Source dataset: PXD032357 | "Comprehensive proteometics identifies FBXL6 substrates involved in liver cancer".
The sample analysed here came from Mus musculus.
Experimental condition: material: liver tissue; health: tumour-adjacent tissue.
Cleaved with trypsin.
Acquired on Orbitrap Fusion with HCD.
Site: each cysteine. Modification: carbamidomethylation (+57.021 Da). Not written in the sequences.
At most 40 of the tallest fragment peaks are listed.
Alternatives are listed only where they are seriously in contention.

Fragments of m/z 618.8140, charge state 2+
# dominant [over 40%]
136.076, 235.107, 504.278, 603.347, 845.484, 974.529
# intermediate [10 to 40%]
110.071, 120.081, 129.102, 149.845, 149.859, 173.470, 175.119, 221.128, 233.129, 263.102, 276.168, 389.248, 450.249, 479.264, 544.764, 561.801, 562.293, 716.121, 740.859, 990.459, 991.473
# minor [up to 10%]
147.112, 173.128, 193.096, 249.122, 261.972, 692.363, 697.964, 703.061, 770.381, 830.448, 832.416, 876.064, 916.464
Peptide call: DFEK(gg)VDLTR
Probability correct: 0.99
Modifications: a diglycine remnant of ubiquitin on K4
Molecular formula: C53H85N15O19
Calculated mass: 1235.6146 Da
Error: -0.9 ppm
Matched intensity: 51%
Backbone bonds with an ion: 7 of 8
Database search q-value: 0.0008
From protein: Ketohexokinase (Khk, P97328)
Taxon: Mus musculus
Measured neutral mass: 1235.613 Da
Labelled peaks: 120.081 F immonium; 175.119 y1; 235.107 a2; 263.102 b2; 276.168 y2; 389.248 y3; 504.278 y4; 603.347 y5; 845.484 y6; 974.529 y7